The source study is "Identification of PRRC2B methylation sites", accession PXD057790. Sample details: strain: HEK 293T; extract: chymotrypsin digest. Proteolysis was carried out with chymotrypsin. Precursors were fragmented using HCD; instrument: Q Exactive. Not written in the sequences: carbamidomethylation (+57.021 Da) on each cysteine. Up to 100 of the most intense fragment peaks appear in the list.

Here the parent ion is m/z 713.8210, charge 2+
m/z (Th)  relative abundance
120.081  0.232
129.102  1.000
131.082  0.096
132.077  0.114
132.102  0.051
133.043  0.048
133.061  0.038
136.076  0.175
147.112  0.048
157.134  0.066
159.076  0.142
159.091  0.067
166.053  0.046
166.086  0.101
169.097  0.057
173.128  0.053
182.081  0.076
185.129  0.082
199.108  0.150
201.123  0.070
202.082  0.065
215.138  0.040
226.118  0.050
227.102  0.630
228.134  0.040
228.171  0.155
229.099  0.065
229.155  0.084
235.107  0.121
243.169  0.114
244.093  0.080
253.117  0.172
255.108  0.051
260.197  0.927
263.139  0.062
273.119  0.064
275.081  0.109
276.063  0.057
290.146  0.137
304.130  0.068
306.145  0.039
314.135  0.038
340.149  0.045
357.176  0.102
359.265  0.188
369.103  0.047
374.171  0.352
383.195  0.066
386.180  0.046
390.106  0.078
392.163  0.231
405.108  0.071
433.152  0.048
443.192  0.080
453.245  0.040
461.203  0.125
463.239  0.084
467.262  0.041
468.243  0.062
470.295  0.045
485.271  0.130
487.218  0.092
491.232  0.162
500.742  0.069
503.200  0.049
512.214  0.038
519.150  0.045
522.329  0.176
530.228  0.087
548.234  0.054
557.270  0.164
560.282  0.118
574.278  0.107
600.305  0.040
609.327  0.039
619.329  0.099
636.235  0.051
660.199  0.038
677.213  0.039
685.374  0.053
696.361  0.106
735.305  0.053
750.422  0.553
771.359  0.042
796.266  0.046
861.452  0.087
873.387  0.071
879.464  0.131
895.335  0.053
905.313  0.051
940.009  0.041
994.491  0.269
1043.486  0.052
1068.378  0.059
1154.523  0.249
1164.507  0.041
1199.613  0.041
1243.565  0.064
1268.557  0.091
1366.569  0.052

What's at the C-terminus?
L/I (leucine or isoleucine).

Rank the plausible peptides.
ASNCDEPMYVKL
How sure: 99%
Close rivals: none close

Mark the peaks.
131.082 a2, 132.102 y1, 133.043 immonium C(cam), 136.076 immonium Y, 159.076 b2, 243.169 y2-NH3, 255.108 b3-H2O, 260.197 y2, 273.119 b3, 359.265 y3, 390.106 int(NCD), 392.163 int(PMY), 405.108 int(CDE), 433.152 b4, 491.232 int(PMYV), 519.150 int(NCDE), 522.329 y4, 619.329 int(PMYVK), 660.199 b6-NH3, 677.213 b6, 750.422 y6, 861.452 y7-H2O, 879.464 y7, 905.313 b8, 994.491 y8, 1068.378 b9, 1154.523 y9, 1268.557 y10

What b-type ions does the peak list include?
b2, b3, b4, b6, b8 and b9.